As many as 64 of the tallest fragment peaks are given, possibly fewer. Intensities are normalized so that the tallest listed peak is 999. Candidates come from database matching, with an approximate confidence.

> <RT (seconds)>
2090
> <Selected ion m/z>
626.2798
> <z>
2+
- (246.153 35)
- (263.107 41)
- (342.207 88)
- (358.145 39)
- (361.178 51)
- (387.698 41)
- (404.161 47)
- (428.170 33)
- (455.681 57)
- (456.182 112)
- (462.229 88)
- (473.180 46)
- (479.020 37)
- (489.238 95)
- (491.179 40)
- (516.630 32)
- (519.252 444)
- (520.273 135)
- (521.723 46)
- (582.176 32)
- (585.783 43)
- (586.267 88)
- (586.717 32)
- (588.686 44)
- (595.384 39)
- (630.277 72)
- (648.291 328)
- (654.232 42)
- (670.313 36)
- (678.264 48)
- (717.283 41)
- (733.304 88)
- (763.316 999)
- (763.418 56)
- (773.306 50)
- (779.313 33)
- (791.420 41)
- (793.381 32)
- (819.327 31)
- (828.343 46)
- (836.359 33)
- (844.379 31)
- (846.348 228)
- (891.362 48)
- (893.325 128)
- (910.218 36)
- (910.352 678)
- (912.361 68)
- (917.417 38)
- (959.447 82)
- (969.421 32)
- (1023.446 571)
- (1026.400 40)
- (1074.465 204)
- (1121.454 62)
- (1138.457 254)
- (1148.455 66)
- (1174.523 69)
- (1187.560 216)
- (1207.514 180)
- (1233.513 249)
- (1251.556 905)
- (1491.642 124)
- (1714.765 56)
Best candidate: LDLM[+15.9949]DEGTDAR
ID confidence: near certain
PTMs: oxidation on M4; Formula: C49H82N14O22S; Error: +0.1 ppm; Share of listed intensity explained: 53%; Bond coverage: 9 of 10; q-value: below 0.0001
Peak assignments: 246.15 y2 | 361.18 y3 | 462.23 y4 | 519.25 y5 | 648.29 y6 | 763.32 y7 | 910.35 y8 | 455.68 y8²⁺ | 1023.45 y9 | 1138.46 y10 | 342.21 b3 | 489.24 b4 | 733.30 b6 | 891.36 b8 | 630.28 y6-H2O | 893.33 y8-NH3 | 1074.47 y10-CH4SO | 1121.45 y10-NH3 | 491.18 internal DLM[+15.9949]D

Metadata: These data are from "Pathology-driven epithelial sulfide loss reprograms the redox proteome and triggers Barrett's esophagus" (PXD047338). The sample was prepared from Homo sapiens. Recorded for this sample: material: esophageal biopsy. Protease used: trypsin. Instrument for these spectra: timsTOF Pro 2.